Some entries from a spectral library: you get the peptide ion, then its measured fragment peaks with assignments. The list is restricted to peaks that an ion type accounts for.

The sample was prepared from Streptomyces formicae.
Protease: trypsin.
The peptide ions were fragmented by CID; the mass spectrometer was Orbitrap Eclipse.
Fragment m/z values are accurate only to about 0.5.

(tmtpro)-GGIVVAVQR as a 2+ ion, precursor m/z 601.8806
- [175.08, 16%] <y1>
- [286.12, 30%] <y2-NH3>
- [303.11, 7%] <y2>
- [362.23, 20%] <b1>
- [385.23, 11%] <y3-NH3>
- [401.26, 51%] <b2-H2O>
- [419.26, 17%] <b2>
- [456.20, 8%] <y4-NH3>
- [473.36, 28%] <y4>
- [504.27, 14%] <a3>
- [532.38, 38%] <b3>
- [555.32, 9%] <y5-NH3>
- [572.36, 19%] <y5>
- [592.76, 60%] <p-H2O²⁺>
- [631.38, 69%] <b4>
- [671.55, 35%] <y6>
- [730.51, 74%] <b5>
- [801.55, 100%] <b6>
- [802.62, 6%] <b6 13C>
- [841.52, 35%] <y8>
- [900.57, 88%] <b7>
- [901.48, 6%] <b7 13C>
- [1028.63, 70%] <b8>
- [1029.63, 9%] <b8 13C>
Confidence: very strong, 99%

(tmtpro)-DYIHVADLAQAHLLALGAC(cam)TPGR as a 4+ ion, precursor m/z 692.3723
- [329.18, 4%] <y3>
- [417.22, 30%] <b4²⁺>
- [420.19, 6%] <b1>
- [430.25, 5%] <y4>
- [466.70, 14%] <b5²⁺>
- [547.13, 48%] <b12³⁺>
- [559.80, 8%] <b7²⁺>
- [583.22, 7%] <b2>
- [585.10, 40%] <b13³⁺>
- [590.26, 10%] <y5>
- [591.23, 3%] <y5 13C>
- [622.61, 58%] <b14³⁺>
- [646.38, 100%] <b15³⁺>
- [661.29, 11%] <y6>
- [662.40, 4%] <y6 13C>
- [696.33, 9%] <b3>
- [697.36, 3%] <b3 13C>
- [718.33, 43%] <y7>
- [719.34, 16%] <y7 13C>
- [726.55, 8%] <b18³⁺>
- [768.35, 3%] <y15²⁺>
- [819.89, 2%] <b12²⁺>
- [824.96, 3%] <y16²⁺>
- [831.43, 18%] <y8>
- [832.37, 7%] <y8 13C>
- [882.47, 5%] <y17²⁺>
- [902.44, 20%] <y9>
- [903.40, 10%] <y9 13C>
- [918.38, 20%] <y18²⁺>
- [968.42, 19%] <b15²⁺>
- [1015.54, 16%] <y10>
- [1016.51, 10%] <y10 13C>
- [1128.57, 5%] <y11>
- [1129.60, 3%] <y11 13C>
Confidence: very strong, 99%